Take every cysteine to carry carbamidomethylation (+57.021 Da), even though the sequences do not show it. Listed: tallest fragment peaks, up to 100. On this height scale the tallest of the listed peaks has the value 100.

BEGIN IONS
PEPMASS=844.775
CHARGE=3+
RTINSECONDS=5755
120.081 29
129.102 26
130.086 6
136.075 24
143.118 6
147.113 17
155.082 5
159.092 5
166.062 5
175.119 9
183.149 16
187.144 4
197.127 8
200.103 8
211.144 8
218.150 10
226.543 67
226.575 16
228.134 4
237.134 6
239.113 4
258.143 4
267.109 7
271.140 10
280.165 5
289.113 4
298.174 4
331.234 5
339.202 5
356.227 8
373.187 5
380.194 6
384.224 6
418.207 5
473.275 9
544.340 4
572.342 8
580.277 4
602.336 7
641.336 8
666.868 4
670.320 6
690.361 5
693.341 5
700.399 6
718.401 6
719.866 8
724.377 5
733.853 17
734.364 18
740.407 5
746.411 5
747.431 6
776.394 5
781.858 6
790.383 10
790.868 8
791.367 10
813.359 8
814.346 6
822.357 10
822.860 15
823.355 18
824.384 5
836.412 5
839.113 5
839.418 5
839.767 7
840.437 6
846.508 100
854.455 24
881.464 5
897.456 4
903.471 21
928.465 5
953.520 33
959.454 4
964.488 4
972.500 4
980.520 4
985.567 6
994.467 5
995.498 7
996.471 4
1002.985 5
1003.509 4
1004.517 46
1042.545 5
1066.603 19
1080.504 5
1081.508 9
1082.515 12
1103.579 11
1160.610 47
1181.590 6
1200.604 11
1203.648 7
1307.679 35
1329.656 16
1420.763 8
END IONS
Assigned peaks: {"y1 +R": 175.12, "y5": 641.34, "y6 +V": 740.41, "y7 +N": 854.46, "y8 +V": 953.52, "y9 +L": 1066.60, "y10 +H": 1203.65, "y10²⁺": 602.34, "y11²⁺ +E": 666.87, "y12²⁺ +D": 724.38, "y17²⁺": 1002.99, "b9": 972.50, "b11 +LD": 1200.60, "b12 +E": 1329.66, "b13²⁺ +H": 733.85, "y14-H2O²⁺": 836.41, "prec-NH3³⁺": 839.11, "F immonium": 120.08}
Rank 1: KGTLQSLDELDEHLVNVFAFTR - 99%
Chemical formula: C113H178N30O36; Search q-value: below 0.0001; From protein: Protein translocase subunit SecA (secA, H9UDU6); Protein's organism: Fervidobacterium pennivorans; Measured neutral mass: 2531.303 Da

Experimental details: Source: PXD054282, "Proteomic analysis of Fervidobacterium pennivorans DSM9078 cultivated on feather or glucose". Source organism: Fervidobacterium pennivorans DSM 9078. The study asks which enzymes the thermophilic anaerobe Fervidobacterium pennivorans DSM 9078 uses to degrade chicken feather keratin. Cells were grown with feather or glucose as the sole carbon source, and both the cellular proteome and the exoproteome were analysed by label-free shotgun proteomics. The sample: strain: DSM 9078; genome: CP003260. The sample was digested using trypsin. Spectra were acquired on Orbitrap Exploris 480.